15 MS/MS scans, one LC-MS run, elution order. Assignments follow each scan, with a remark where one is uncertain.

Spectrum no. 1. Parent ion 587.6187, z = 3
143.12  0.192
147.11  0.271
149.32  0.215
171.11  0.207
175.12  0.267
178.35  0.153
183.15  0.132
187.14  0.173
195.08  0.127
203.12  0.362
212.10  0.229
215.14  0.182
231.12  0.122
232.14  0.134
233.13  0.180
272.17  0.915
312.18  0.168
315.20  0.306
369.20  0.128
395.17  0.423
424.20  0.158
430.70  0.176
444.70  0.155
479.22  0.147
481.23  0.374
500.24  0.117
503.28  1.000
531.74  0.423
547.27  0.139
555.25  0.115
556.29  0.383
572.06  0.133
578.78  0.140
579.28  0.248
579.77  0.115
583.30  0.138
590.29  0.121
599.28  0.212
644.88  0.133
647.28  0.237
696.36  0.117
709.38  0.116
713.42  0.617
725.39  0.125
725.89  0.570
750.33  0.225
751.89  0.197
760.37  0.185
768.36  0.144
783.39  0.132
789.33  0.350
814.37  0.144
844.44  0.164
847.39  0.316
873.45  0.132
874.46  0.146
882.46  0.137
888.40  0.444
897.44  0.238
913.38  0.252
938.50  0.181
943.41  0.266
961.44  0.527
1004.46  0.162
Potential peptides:
- VHHQGDDVC(cam)PIPGTTK (0.80)
Assigned peaks: y5 (503.28); y7 (713.42); b8 (888.40); b7 2+ (395.17); b7 (789.33); y1 (147.11); b8 2+ (444.70); y8 13C (874.46); y8 (873.45)

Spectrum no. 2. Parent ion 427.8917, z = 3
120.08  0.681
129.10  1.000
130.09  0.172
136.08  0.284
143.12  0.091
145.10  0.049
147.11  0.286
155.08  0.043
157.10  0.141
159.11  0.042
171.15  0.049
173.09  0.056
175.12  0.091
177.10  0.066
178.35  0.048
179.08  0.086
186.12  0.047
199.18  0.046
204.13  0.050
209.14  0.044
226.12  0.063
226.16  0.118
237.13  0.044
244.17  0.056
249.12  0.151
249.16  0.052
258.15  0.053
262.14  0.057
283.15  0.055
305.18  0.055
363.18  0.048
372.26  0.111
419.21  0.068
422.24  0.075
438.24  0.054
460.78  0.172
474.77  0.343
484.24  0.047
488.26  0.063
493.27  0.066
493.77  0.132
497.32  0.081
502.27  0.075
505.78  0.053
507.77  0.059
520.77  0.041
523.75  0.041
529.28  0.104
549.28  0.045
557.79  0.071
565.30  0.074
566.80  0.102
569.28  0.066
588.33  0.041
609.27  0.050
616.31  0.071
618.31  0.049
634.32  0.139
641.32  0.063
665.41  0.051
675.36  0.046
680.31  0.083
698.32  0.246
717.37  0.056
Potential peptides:
- (carb)-YRPKEPYTGK (0.70)
- YRPK(carb)EPYTGK (0.05)
Assigned peaks for the first candidate: y1-H2O (129.10); y1 (147.11); Imm-Y (136.08); y1-NH3 (130.09); a1 (179.08); y5 (565.30); b5 (717.37); y5 2+ (283.15); y3 (305.18); y2 (204.13); b2 (363.18); y2-H2O (186.12); b4 (588.33)

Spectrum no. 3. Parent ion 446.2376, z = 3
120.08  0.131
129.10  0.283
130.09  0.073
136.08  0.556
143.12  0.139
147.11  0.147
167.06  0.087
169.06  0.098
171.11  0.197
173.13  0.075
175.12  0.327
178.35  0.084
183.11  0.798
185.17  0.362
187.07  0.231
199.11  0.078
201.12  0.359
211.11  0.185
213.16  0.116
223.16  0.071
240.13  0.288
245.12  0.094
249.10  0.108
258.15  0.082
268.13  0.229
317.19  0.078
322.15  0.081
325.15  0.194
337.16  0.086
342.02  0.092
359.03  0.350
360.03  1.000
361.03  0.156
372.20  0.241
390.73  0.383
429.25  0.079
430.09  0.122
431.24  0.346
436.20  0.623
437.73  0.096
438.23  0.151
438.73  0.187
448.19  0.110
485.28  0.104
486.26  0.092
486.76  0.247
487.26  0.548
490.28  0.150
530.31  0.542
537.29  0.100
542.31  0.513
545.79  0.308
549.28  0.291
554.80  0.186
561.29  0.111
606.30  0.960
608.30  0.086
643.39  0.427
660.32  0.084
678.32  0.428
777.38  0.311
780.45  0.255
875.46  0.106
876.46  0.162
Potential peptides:
- EVEAQHIVNAAR (0.99)
Assigned peaks: y5 (530.31); y6 (643.39); y7 2+ (390.73); a2 (201.12); y4 (431.24); y1 (175.12); y10-H2O 2+ (545.79); y7 (780.45); y10 2+ (554.80); b2-H2O (211.11); y9 2+ (490.28); internal AQH (337.16); y3 (317.19)

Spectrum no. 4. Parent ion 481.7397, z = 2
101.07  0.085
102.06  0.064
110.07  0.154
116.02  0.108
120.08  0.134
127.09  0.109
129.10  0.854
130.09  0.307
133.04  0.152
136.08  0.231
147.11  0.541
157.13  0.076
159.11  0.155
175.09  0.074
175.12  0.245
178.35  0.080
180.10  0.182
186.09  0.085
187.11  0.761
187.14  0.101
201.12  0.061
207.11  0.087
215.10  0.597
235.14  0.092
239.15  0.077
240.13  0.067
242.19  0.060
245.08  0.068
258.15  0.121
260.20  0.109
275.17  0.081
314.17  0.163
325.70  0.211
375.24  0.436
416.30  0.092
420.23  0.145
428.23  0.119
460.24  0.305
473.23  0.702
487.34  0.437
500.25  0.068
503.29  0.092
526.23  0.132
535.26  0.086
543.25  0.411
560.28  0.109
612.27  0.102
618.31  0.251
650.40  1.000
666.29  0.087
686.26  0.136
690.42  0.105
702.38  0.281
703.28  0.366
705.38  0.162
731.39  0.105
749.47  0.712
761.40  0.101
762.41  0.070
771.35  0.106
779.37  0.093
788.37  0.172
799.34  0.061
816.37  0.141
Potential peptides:
- (carb)-RLDDC(cam)LK (0.85)
Assigned peaks: y1-H2O (129.10); parent-NH3 2+ (473.23); y1 (147.11); b4 (543.25); b5 (703.28); y1-NH3 (130.09); a6 (788.37); Imm-C(cam) (133.04); y3 (420.23); b6 (816.37); b5-NH3 (686.26); b4-NH3 (526.23); b3 (428.23); y2 (260.20); y4 (535.26); b6-NH3 (799.34); y2-H2O (242.19)

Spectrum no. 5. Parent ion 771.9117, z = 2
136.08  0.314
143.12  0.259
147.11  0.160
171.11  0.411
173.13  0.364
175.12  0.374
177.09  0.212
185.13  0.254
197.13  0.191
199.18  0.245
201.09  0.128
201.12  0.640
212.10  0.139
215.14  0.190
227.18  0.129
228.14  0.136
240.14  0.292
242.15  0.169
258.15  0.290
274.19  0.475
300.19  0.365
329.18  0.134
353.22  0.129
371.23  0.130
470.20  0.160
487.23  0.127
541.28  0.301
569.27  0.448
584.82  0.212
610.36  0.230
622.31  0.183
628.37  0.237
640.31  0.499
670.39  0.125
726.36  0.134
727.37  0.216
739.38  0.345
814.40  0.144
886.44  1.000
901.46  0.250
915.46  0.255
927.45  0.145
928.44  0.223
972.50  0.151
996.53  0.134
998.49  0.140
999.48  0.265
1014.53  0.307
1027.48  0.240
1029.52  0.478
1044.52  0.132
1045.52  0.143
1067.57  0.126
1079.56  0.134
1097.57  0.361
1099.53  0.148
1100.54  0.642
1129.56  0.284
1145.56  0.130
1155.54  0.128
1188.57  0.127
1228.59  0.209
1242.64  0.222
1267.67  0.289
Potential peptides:
- EKLASVPSGGGGGVAVAS (0.90)
Assigned peaks: b13 (1097.57); y13 (1014.53); b2-H2O (240.14); b2 (258.15); b15 (1267.67); y12 (915.46); b6 (628.37); b6-H2O (610.36); y2 (177.09); y4-H2O (329.18); b13-H2O (1079.56); y13-H2O (996.53); b3 (371.23); b3-H2O (353.22)

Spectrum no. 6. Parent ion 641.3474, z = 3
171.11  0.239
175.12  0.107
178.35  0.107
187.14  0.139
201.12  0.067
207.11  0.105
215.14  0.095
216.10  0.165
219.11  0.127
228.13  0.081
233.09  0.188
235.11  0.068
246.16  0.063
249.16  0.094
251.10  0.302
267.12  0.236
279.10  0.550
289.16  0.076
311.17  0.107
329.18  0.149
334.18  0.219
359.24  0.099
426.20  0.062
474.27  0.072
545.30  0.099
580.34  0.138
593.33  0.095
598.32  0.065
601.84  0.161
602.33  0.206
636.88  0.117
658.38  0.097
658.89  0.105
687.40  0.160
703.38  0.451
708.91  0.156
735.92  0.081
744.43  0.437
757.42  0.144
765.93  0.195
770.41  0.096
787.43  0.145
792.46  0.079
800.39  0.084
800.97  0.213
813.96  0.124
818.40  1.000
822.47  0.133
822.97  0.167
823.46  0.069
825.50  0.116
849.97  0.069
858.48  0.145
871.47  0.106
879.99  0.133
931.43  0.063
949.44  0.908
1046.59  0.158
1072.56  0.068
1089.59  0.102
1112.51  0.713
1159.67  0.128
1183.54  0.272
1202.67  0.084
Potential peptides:
- YDLNTIISSKPKDEKK(carb) (0.80)
- YDLNTIISSKPKDEK(carb)K (0.05)
Assigned peaks for the first candidate: b2 (279.10); a2 (251.10); y13 2+ (765.93); y14 2+ 13C (822.97); y10 2+ (601.84); y12 2+ (708.91); internal LNT (329.18); y6 (787.43); y13-NH3 2+ (757.42); y15 2+ (879.99); y14 2+ (822.47); y14-NH3 2+ (813.96); internal LNT-H2O (311.17); y15-NH3 2+ (871.47); y11 2+ 13C (658.89); y9 (1089.59); y9 2+ (545.30); y11 2+ (658.38); y6-NH3 (770.41); y10-NH3 2+ (593.33); y10 (1202.67); y9-NH3 (1072.56); internal PKDEK (598.32)

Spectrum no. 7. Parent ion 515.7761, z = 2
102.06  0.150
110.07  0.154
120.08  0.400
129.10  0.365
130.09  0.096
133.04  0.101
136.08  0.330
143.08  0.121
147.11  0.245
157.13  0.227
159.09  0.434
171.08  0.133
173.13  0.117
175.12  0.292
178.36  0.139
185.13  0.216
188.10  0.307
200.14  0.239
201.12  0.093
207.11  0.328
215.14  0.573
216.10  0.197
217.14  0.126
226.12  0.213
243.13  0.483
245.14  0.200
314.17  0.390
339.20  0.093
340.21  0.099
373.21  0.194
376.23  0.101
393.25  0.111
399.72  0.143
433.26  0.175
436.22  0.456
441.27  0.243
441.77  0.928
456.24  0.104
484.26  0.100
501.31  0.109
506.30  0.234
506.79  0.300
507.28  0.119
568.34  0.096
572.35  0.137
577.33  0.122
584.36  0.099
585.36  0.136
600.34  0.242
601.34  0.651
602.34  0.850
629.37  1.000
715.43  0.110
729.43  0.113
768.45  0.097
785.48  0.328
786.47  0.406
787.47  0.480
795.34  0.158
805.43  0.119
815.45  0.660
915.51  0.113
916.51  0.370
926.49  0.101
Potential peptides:
- NTWGAVNLR (0.99)
Assigned peaks: y6 (629.37); y7 (815.45); Imm-W (159.09); y8 (916.51); a2 (188.10); y1 (175.12); b2 (216.10); y7-NH3 2+ (399.72); y5 (572.35); y4 (501.31)

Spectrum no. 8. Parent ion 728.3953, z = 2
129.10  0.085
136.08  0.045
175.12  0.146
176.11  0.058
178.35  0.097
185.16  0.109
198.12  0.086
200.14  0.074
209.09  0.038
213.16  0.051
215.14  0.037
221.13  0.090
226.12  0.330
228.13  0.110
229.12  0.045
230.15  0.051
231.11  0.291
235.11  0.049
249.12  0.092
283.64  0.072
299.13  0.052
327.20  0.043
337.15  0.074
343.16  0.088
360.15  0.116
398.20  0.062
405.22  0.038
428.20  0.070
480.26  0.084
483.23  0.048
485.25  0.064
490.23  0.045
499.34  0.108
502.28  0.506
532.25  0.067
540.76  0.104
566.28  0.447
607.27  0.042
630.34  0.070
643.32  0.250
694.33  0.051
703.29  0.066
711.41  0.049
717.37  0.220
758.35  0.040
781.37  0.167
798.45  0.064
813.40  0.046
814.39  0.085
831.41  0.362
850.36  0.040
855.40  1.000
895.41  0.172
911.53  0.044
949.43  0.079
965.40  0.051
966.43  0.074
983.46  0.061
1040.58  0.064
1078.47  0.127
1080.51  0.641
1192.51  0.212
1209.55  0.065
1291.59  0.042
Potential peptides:
- (carb)-VSSVEISPDPVKR (0.35)
Assigned peaks: y1 (175.12); y4 (499.34); y9 (1040.58); y7 (798.45); b4-H2O (398.20); b3-H2O (299.13); y6 (711.41); y8 (911.53)

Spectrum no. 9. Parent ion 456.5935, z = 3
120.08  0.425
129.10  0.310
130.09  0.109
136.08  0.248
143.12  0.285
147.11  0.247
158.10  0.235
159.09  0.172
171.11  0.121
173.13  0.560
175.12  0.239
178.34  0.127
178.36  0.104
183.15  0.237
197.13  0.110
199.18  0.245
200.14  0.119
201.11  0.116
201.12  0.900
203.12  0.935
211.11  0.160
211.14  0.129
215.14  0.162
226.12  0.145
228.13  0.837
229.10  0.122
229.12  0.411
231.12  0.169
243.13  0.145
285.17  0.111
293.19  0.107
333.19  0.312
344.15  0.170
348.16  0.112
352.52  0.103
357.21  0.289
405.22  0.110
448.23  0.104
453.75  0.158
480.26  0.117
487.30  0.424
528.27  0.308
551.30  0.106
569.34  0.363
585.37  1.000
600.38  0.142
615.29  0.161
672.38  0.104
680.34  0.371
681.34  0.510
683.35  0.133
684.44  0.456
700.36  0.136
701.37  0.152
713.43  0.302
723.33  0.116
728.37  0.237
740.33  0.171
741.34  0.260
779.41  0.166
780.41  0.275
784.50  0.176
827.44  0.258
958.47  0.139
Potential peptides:
- SLFLPHNVNIGR at M+1 (0.55)
Assigned peaks: b2 (201.12); a2 (173.13); Imm-F (120.08); y1 (175.12); y8 2+ (453.75); b7 2+ (405.22); y6 (672.38)

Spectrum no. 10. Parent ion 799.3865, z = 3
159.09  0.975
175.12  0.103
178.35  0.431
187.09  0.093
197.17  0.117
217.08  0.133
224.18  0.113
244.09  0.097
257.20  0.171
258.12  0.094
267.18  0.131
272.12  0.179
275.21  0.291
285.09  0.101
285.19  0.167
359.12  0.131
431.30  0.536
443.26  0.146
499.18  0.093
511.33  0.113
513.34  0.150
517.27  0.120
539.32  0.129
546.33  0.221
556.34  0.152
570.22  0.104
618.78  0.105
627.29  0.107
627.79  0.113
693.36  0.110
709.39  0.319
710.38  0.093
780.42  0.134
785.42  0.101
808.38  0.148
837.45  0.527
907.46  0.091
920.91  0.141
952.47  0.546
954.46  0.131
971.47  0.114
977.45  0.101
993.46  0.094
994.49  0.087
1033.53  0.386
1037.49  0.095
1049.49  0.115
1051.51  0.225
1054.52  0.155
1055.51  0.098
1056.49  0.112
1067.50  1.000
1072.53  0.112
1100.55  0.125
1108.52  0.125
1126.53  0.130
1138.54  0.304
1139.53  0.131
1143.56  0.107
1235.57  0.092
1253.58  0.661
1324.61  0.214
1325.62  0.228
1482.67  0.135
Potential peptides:
- (carb)-KLSAIGGDEGTAWDDGAYDGVKK (0.90)
Assigned peaks: y10 (1067.50); Imm-W (159.09); y11 (1253.58); y9 (952.47); y4 (431.30); y8 (837.45); y6 (709.39); y2 (275.21); y12 13C (1325.62); y5 (546.33); y12 (1324.61); internal DGV (272.12); a2 (257.20); b2 (285.19); b11-H2O (1054.52); b5 (556.34); b4 (443.26); y18 2+ (920.91); y14 (1482.67); y7 (780.42); b10-NH3 (954.46); b2-H2O (267.18); internal GGDE (359.12); b12-NH3 (1126.53); b5-NH3 (539.32); y10-H2O (1049.49); b10 (971.47); y11 2+ 13C (627.79); y21 2+ (1056.49); b11 (1072.53); y11 2+ (627.29); b12 (1143.56); y11-NH3 2+ (618.78); b8 (785.42); y19 2+ (977.45); b11-NH3 (1055.51); internal DGA (244.09); internal AW (258.12); y11-H2O (1235.57)

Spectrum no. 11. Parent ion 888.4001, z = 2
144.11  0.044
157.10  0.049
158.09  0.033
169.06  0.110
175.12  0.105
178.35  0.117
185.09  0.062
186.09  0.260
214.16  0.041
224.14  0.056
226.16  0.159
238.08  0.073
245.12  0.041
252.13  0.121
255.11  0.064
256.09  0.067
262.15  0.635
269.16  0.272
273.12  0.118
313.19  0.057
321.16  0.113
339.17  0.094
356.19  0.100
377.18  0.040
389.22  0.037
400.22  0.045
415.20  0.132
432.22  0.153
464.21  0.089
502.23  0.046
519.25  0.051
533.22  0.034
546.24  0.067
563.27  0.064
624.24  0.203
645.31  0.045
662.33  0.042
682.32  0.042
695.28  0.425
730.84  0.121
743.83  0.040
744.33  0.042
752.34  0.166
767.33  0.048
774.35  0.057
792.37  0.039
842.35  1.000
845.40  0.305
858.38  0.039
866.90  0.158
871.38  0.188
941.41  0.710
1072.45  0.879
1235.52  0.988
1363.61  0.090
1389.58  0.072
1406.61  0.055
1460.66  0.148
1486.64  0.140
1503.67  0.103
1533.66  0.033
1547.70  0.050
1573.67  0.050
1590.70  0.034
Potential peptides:
- GQSPK(carb)YMVFAC(cam)SDSR (0.90)
Assigned peaks: y7 (842.35); y10 (1235.52); y9 (1072.45); y8 (941.41); y2 (262.15); y6 (695.28); internal PK(carb) (269.16); b2 (186.09); y5 (624.24); y12 2+ (752.34); internal PK(carb)Y (432.22); y12-NH3 (1486.64); b3 (273.12); b2-NH3 (169.06); y1 (175.12); y12 (1503.67); internal SPK(carb) (356.19); y4 (464.21); y11-NH3 (1389.58); b3-NH3 (256.09); internal PK(carb)YM (563.27); b3-H2O (255.11); internal SP (185.09); y11 (1406.61); internal SPK(carb)Y (519.25); y13-NH3 (1573.67); internal SP-CO (157.10); y12-NH3 2+ 13C (744.33); internal PK(carb)YMV (662.33); a3 (245.12); y12-NH3 2+ (743.83); y3 (377.18); y13 (1590.70); a2 (158.09)

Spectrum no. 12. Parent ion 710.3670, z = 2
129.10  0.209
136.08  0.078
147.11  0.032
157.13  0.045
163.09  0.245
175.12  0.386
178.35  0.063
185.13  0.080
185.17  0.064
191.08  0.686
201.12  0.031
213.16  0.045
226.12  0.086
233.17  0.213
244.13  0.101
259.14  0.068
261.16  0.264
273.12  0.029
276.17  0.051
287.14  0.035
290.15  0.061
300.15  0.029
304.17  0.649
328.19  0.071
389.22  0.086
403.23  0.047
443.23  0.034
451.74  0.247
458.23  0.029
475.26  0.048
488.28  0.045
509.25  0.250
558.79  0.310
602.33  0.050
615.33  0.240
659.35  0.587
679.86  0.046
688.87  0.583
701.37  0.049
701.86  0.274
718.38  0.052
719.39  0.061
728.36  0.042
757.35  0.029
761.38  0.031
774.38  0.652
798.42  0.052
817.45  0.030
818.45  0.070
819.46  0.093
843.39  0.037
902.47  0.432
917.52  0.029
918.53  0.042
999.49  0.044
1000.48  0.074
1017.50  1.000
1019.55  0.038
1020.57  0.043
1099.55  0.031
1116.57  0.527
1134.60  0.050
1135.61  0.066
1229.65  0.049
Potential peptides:
- (carb)-FLVDKDGNVVDR (0.90)
Assigned peaks: y9 (1017.50); b1 (191.08); y7 (774.38); b2 (304.17); y6 (659.35); y10 (1116.57); y8 (902.47); y1 (175.12); y10 2+ (558.79); parent-NH3 2+ (701.86); y9 2+ (509.25); y8 2+ (451.74); a1 (163.09); y11 2+ (615.33); internal DK (244.13); y3 (389.22); y9-NH3 (1000.48); internal LVD (328.19); internal LV-CO (185.17); y2 (290.15); a2 (276.17); y5 (602.33); parent-H2O 2+ (701.37); y11 (1229.65); b3 (403.23); y4 (488.28); internal LV (213.16); y9-H2O (999.49); y8-NH3 2+ (443.23); y10-NH3 (1099.55); b6 (761.38); y2-NH3 (273.12); internal VDKD (458.23); y7-NH3 (757.35)

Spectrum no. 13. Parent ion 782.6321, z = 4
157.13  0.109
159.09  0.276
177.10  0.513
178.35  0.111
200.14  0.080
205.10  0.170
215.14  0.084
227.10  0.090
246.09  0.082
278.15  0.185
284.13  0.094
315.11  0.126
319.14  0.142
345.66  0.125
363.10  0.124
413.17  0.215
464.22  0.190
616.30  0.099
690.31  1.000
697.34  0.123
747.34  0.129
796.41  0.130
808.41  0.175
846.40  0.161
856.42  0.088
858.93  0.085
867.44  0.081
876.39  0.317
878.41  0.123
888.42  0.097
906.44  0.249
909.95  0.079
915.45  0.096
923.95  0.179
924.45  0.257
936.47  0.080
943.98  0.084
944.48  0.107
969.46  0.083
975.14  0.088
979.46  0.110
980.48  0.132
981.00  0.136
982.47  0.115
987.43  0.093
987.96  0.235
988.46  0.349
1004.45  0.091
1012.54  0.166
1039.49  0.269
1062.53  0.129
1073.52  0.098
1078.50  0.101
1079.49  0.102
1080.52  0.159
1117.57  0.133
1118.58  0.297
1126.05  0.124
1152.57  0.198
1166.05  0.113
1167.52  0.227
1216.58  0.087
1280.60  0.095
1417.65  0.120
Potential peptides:
- GFNLQHVADGLYGSHLHIYQWPEGEMK at M+1 (0.99)
Assigned peaks: y6 (690.31); a2 (177.10); y16 2+ 13C (988.46); y7 (876.39); Imm-W (159.09); b10 (1039.49); b17 2+ 13C (924.45); y15 2+ (906.44); y16 2+ (987.96); y9 (1167.52); internal PEGE (413.17); b11 (1152.57); y4 (464.22); y2 (278.15); b17 2+ (923.95); b2 (205.10); b3 (319.14); b7 (796.41); y6 2+ (345.66); b20 2+ (1126.05); b6 (697.34); y11 (1417.65); b9 (982.47); y20 2+ (1166.05); b17 3+ (616.30); b23 3+ (888.42); y10 (1280.60); internal PEG (284.13); y8-NH3 (987.43); y8 (1004.45); internal PE (227.10); y22 3+ (856.42); b8 (867.44)

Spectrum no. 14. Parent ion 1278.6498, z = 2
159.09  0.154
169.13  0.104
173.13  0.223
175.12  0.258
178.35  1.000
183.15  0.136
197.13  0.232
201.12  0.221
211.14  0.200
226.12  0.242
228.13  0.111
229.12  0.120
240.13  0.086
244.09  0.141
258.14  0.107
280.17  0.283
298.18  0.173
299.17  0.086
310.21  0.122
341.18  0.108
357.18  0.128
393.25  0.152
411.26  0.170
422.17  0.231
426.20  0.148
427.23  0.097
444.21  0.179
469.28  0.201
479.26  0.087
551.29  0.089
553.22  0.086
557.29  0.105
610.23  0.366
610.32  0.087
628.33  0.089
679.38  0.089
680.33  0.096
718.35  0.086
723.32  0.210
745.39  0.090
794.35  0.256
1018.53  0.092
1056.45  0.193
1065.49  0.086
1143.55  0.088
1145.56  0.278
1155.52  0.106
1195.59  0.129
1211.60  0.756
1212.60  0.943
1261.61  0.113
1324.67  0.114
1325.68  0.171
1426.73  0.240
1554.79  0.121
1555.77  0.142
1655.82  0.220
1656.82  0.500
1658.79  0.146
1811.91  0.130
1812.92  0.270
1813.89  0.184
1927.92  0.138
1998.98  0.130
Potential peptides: none found

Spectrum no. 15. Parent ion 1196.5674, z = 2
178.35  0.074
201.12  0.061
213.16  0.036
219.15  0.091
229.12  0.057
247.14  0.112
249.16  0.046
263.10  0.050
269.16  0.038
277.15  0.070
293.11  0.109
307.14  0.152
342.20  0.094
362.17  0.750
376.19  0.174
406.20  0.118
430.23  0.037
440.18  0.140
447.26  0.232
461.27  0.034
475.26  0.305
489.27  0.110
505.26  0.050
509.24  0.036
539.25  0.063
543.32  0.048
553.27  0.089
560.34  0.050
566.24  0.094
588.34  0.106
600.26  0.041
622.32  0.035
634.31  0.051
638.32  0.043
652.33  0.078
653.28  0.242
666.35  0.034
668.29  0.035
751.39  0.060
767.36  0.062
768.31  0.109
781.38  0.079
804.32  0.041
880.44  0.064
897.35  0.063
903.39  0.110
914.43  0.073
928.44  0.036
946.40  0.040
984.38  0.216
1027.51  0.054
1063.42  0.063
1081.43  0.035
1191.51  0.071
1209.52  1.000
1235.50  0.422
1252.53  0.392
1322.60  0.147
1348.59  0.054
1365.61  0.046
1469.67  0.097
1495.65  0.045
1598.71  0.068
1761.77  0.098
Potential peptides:
- VFDIIYEFIPK(carb)SEDSC(cam)VC(cam)K (0.85)
Assigned peaks: b3 (362.17); y10-NH3 (1235.50); y10 (1252.53); b4 (475.26); y5 (653.28); a4 (447.26); y8 (984.38); internal FDI (376.19); y2 (307.14); internal YEF (440.18); b2 (247.14); internal FDII (489.27); y6 (768.31); internal YE (293.11); b5 (588.34); internal DII (342.20); y4 (566.24); a2 (219.15); internal IYEF (553.27); internal IY (277.15); b7 (880.44); y7 (897.35); internal DI-CO (201.12); internal DI (229.12); b8 (1027.51); y11-NH3 (1348.59); internal FD (263.10); a5 (560.34); internal DIIY (505.26); internal IY-CO (249.16); y11 (1365.61); y12-NH3 (1495.65); internal PK(carb)SED (600.26); internal PK(carb) (269.16)

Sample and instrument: Sample organism: Arabidopsis thaliana. Sample details: material: whole seedlings; time: 11 days old. The proteins had been digested by trypsin. Mass spectrometer Orbitrap Fusion Lumos, fragmentation HCD.